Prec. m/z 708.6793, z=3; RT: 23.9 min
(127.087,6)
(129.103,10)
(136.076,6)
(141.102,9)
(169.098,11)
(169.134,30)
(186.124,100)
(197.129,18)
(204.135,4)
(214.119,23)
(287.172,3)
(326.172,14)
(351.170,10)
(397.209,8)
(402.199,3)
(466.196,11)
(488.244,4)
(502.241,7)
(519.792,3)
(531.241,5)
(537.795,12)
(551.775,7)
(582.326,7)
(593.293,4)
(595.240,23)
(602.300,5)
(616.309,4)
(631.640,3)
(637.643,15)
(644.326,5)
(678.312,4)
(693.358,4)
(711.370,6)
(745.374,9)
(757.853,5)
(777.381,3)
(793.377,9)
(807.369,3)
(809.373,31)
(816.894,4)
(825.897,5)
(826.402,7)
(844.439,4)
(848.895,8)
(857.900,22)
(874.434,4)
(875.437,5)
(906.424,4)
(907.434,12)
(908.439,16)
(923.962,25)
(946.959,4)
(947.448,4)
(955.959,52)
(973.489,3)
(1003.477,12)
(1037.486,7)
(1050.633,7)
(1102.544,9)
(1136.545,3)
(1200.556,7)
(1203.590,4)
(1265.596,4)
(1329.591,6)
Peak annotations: 204.135 is y2, 351.170 is y3, 466.196 is y4, 595.240 is y5, 809.373 is y7, 908.439 is y8, 1037.486 is y9, 1200.556 is y10, 1329.591 is y11, 757.853 is y13 2+, 793.377 is y14 2+, 857.900 is y15 2+, 907.434 is y16 2+, 955.959 is y17 2+, 637.643 is y17 3+, 214.119 is b2, 129.103 is y1-H2O, 287.172 is y3-CH4SO, 402.199 is y4-CH4SO, 531.241 is y5-CH4SO, 644.326 is y6-CH4SO, 745.374 is y7-CH4SO, 844.439 is y8-CH4SO, 973.489 is y9-CH4SO, 1136.545 is y10-CH4SO, 1265.596 is y11-CH4SO, 825.897 is y15-CH4SO 2+, 848.895 is y15-H2O 2+, 875.437 is y16-CH4SO 2+, 923.962 is y17-CH4SO 2+, 946.959 is y17-H2O 2+, 947.448 is y17-NH3 2+, 593.293 is b6-NH3, 186.124 is a2, 169.134 is internal VP-CO, 197.129 is internal VP, 326.172 is internal PVE, 397.209 is internal PVEA, 582.326 is internal PVEAGK, 136.076 is immonium Y, 826.402 is y15-CH4SO 2+ isotope
Hits: {"NVPVEAGKEYEVTIEDM(+15.99)GK": "99%"}
PTMs: oxidation on M17
Monoisotopic mass: 2123.0093 Da
Share of listed intensity explained: 80%
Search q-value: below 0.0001
Protein: TRAM domain-containing protein (MMP0076, Q6M142)
Taxon: Methanococcus maripaludis
Precursor neutral mass: 2123.016 Da
Order not fixed by the main ion series: N1-V2, G7-K8, T13-I14, G18-K19

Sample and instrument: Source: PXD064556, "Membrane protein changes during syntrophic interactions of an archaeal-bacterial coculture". Species in the dataset: Nitratidesulfovibrio vulgaris str. Hildenborough and Methanococcus maripaludis S2. Protease: trypsin. Which instrument and fragmentation? Orbitrap Exploris 480 and HCD.